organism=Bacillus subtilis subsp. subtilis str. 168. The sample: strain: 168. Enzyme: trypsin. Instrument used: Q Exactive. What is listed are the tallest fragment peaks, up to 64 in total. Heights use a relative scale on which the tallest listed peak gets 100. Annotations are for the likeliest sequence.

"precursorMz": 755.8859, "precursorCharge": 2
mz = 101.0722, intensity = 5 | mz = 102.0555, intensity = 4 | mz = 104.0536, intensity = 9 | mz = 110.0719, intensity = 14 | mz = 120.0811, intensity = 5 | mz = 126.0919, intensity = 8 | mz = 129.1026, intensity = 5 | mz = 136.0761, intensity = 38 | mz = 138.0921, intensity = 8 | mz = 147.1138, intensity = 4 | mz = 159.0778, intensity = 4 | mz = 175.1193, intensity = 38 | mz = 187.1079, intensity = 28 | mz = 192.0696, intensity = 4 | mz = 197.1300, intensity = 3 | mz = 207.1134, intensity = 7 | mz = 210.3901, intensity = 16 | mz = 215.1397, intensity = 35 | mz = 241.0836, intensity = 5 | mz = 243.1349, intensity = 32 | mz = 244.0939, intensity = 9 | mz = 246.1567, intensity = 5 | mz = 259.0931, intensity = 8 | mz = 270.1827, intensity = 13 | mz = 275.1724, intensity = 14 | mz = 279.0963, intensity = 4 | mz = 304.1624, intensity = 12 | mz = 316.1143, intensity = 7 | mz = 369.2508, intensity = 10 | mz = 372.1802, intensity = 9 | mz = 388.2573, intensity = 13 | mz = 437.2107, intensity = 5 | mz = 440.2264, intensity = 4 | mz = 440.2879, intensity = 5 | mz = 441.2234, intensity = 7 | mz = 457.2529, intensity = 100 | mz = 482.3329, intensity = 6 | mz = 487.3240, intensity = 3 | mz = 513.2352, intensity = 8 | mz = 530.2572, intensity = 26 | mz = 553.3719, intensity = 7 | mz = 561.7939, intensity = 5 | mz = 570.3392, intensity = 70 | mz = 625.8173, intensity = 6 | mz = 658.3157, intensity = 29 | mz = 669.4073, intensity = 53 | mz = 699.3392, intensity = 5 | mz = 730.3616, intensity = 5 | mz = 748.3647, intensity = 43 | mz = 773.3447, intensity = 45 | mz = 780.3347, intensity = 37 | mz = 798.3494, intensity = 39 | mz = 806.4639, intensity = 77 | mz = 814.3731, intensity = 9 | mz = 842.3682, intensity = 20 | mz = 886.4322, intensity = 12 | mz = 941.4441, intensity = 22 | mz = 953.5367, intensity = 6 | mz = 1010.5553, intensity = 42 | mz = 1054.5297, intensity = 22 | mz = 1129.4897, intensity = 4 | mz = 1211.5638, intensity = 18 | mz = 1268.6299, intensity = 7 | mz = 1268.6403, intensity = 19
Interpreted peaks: 175.1193 is y1, 246.1567 is y2, 457.2529 is y4, 570.3392 is y5, 669.4073 is y6, 806.4639 is y7, 953.5367 is y8, 1010.5553 is y9, 1268.6403 is y11, 699.3392 is y12^2+, 243.1349 is b2, 372.1802 is b3, 842.3682 is b7, 941.4441 is b8, 1054.5297 is b9, 440.2264 is y4-NH3, 561.7939 is y10-NH3^2+, 625.8173 is y11-H2O^2+, 215.1397 is a2, 814.3731 is a7, 241.0836 is int(EE-H2O), 259.0931 is int(EE), 316.1143 is int(EEG), 441.2234 is int(GFHV), 102.0555 is immonium E, 110.0719 is immonium H, 120.0811 is immonium F
Candidate peptides:
  LEEEGFHVIPNAR	high
Chemical formula: C67H103N19O21
Mass error: -0.2 ppm
Share of listed intensity explained: 55%
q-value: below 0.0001
From protein: Formate-dependent phosphoribosylglycinamide formyltransferase (purT, P39771)
Protein positions: 86-98
Stretches of unproven order: P10-N11